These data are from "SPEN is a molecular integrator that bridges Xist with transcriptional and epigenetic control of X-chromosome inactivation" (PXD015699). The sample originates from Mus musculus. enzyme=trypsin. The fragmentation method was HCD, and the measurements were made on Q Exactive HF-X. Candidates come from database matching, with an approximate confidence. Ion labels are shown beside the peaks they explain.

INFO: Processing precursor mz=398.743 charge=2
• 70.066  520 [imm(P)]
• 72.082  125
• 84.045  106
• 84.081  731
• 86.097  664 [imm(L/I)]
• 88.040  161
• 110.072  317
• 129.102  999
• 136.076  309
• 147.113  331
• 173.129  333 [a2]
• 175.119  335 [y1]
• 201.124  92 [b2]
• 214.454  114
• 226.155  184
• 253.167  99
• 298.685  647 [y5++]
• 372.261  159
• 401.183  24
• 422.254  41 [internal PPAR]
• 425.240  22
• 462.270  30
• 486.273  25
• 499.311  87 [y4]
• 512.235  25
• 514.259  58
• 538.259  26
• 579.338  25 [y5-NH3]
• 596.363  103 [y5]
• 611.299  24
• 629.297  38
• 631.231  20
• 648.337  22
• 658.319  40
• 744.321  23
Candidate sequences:
  SLPPARR | 75%
Precursor neutral mass: 795.471 Da